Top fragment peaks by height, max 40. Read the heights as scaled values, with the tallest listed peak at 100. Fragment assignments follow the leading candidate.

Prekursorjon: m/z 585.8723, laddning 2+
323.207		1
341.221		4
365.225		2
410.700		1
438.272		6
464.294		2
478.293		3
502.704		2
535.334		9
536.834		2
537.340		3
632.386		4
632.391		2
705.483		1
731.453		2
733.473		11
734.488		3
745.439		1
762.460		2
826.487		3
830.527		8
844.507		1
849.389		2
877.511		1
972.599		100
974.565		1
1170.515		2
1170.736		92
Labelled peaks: 323.21 is b6-NH3 2+, 341.22 is y3, 438.27 is y4, 464.29 is b9 2+, 478.29 is y9-NH3 2+, 535.33 is int. PLRPA, 632.39 is int. PLRPAP, 705.48 is a7, 733.47 is b7, 745.44 is y7-NH3, 762.46 is y7, 830.53 is b8, 972.60 is y9, 1170.74 is prec
First choice: VVPLRPAPPPK 0.99
Modifications: none
Precursor mass error: +1.4 ppm
Share of listed intensity explained: 90%
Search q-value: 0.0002
From protein: Cell surface hyaluronidase (Cemip2, Q5FWI3)

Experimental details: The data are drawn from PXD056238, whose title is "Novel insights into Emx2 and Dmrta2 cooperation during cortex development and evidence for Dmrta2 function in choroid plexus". The sample was taken from Mus musculus. The digest was prepared with trypsin. Spectrometer: timsTOF Pro.